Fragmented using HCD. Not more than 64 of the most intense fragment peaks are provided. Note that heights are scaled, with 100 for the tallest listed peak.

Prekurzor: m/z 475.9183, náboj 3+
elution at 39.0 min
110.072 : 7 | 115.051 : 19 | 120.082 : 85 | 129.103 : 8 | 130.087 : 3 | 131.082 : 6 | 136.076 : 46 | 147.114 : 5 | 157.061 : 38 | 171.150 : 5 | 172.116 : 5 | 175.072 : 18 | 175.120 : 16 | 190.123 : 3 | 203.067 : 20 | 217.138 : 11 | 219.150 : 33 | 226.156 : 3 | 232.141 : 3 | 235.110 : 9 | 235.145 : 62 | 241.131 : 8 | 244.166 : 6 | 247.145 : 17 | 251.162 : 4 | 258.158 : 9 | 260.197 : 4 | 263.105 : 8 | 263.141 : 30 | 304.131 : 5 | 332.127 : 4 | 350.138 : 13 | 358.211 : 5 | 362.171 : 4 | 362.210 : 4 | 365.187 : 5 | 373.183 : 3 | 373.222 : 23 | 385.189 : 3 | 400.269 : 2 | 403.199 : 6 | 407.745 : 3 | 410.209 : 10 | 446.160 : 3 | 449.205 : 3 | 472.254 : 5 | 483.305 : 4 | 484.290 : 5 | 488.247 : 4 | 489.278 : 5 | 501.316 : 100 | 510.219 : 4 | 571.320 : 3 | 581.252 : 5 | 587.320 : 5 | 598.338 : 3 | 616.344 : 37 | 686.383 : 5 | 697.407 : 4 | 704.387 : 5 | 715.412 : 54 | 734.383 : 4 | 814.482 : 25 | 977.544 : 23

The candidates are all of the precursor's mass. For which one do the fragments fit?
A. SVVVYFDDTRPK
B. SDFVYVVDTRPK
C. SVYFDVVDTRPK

B, namely SDFVYVVDTRPK.

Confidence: very strong, 99%
Peak labels: 501.316 = y4, 120.082 = F immonium, 235.145 = int. VY-CO, 715.412 = y6, 136.076 = Y immonium, 616.344 = y5, 219.150 = int. FV-CO, 263.141 = int. VY, 814.482 = y7, 977.544 = y8, 203.067 = b2, 175.072 = a2, 247.145 = int. FV, 350.138 = b3, 410.209 = int. FVY, 258.158 = int. TR, 235.110 = int. DF-CO, 263.105 = int. DF, 129.103 = y1-H2O, 244.166 = y2, 489.278 = y8^2+, 147.114 = y1, 472.254 = int. VDTR, 484.290 = y4-NH3, 358.211 = y6^2+, 697.407 = y6-H2O, 251.162 = y4^2+, 362.171 = int. DFV, 332.127 = b3-H2O, 362.210 = int. VYV, 483.305 = y4-H2O, 130.087 = y1-NH3, 449.205 = b4, 373.183 = int. DTR, 407.745 = y7^2+, 598.338 = y5-H2O, 226.156 = y2-H2O, 400.269 = y3